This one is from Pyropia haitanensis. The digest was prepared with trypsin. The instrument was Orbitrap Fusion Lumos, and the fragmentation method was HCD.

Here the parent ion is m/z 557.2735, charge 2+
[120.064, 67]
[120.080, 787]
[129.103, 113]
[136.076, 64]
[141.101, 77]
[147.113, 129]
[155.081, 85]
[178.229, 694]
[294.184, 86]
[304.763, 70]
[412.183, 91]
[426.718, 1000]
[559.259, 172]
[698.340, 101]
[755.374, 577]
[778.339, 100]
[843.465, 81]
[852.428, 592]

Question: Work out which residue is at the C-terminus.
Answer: Residue: lysine (K).

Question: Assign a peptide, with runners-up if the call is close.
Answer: GGFPGGEAFFK - 99%

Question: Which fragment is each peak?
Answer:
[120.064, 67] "?"
[120.080, 787] "imm. F"
[129.103, 113] "y(1)-H2O+"
[136.076, 64] "?"
[141.101, 77] "?"
[147.113, 129] "y(1)+"
[155.081, 85] "internal PG"
[178.229, 694] "?"
[294.184, 86] "y(2)+"
[304.763, 70] "?"
[412.183, 91] "internal PGGEA"
[426.718, 1000] "y(8)++"
[559.259, 172] "?"
[698.340, 101] "?"
[755.374, 577] "y(7)+"
[778.339, 100] "?"
[843.465, 81] "?"
[852.428, 592] "y(8)+"

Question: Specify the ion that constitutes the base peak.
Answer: m/z 426.718 corresponds to y(8)++, i.e. the last 8 residues (PGGEAFFK), charge 2+.

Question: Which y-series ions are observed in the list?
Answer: y1, y2, y7 and y8.

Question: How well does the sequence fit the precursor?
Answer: The calculated m/z equals 557.2718; accordingly, the error equals +3.0 ppm.